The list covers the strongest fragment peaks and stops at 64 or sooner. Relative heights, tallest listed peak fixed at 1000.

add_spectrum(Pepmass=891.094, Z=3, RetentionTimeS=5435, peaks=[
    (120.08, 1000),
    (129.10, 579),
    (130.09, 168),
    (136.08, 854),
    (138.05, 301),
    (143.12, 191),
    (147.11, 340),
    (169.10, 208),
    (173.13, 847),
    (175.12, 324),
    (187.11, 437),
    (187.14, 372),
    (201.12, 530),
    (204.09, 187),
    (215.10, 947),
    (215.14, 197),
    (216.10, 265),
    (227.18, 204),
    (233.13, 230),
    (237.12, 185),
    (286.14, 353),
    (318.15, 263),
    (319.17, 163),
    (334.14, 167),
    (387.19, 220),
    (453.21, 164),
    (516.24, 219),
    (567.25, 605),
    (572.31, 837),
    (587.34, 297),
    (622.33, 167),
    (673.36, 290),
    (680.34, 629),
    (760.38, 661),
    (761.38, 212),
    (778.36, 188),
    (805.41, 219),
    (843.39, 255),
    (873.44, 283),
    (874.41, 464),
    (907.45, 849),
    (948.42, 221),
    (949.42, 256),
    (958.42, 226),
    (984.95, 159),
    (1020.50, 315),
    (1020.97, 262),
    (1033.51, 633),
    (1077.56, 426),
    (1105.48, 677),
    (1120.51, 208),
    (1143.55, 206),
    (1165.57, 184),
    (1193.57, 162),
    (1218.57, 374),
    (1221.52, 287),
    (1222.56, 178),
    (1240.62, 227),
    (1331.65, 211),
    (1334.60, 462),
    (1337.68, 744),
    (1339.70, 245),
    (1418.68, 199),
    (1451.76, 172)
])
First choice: VDATSDFSFHNLPYGIFSTPDNVK [almost certain, 99%]
Modifications: none
Theoretical neutral mass: 2670.2602 Da
Intensity explained: 49%
Backbone bonds with an ion: 12 of 23
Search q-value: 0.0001
Protein match: Fumarylacetoacetase (fah, A0A8C4GL82)
Position in protein: 6-29
Measured neutral mass: 2670.260 Da
Peak assignments:
| m/z | ion |
|---|---|
| 147.11 | y1 |
| 572.31 | y5 |
| 673.36 | y6 |
| 760.38 | y7 |
| 907.45 | y8 |
| 1077.56 | y10 |
| 1240.62 | y11 |
| 1337.68 | y12 |
| 1193.57 | y21++ |
| 215.10 | b2 |
| 286.14 | b3 |
| 387.19 | b4 |
| 1221.52 | b11 |
| 1334.60 | b12 |
| 129.10 | y1-H2O |
| 130.09 | y1-NH3 |
| 1033.51 | y18-NH3++ |
| 874.41 | b16-NH3++ |
| 187.11 | a2 |
| 318.15 | internal PYG |
| 120.08 | immonium F |
| 136.08 | immonium Y |

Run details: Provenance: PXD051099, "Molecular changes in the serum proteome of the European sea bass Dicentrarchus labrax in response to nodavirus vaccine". organism=Dicentrarchus labrax. Experimental condition: material: blood serum. Digest: trypsin. Spectra from Orbitrap Exploris 480.